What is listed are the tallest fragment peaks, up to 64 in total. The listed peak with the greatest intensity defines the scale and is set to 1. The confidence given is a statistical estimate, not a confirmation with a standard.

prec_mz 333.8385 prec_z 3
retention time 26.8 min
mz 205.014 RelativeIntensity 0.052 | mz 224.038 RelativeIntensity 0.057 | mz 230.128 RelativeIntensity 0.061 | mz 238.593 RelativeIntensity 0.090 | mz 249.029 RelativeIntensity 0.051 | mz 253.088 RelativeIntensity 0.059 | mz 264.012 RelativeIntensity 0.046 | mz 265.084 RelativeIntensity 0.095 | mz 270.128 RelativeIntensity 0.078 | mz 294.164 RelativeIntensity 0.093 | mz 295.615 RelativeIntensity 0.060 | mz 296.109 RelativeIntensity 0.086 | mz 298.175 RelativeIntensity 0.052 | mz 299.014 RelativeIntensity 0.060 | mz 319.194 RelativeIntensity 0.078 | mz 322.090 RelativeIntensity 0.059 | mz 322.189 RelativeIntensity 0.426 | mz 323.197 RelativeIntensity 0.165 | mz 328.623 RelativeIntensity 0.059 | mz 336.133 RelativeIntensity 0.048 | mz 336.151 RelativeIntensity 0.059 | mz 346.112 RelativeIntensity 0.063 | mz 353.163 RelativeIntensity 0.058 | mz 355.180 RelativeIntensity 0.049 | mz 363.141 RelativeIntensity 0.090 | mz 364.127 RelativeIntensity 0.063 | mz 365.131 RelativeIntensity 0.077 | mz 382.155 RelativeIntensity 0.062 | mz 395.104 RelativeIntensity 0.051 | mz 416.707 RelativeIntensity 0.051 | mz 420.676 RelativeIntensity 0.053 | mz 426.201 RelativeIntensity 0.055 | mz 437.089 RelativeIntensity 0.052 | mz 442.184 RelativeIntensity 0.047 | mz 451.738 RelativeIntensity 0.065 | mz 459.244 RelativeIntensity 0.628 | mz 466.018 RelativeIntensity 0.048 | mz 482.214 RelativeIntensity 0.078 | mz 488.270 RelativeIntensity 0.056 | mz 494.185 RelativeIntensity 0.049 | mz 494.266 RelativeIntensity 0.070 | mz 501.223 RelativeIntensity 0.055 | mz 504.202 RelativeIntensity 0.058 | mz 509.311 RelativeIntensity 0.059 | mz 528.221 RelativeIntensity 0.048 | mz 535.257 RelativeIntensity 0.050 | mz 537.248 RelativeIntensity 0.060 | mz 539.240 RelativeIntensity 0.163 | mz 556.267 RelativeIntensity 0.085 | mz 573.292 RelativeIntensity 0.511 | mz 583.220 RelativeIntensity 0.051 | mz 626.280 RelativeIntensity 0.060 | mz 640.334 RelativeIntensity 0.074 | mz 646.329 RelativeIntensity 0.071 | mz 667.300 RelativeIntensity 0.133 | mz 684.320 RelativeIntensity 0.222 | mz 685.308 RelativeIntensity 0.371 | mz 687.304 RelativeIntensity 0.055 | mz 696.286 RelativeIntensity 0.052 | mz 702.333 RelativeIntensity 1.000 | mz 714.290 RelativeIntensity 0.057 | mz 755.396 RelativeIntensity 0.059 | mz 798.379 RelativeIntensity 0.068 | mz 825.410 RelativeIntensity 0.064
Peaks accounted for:
y2 +FR 322.19
y3 +H 459.24
y3(2+) 230.13
y4 +N 573.29
y5 +E 702.33
b3 +PSI 298.18
y4-NH3 556.27
y5-H2O 684.32
y5-NH3 685.31
internal-ENHF 528.22
Interpretation: PSIENHFR
Probability correct: 0.95
Mods: none
Elemental formula: C44H66N14O13
Calculated monoisotopic mass: 998.4934 Da
Precursor mass error: +0.3 ppm
Source protein: Mitochondrial protein C2orf69 (C2orf69, Q8N8R5)
Residues: 373-380
Taxon: Homo sapiens
Observed mass: 998.494 Da
Cleavage: one end was not made by the enzyme

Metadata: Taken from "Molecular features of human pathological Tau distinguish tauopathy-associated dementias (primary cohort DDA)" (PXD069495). Sample species: Homo sapiens. Experimental condition: material: cerebral cortex; clinical group: chronic traumatic encephalopathy; extract: sarkosyl-insoluble fraction. enzyme=trypsin. Instrument | timsTOF Pro.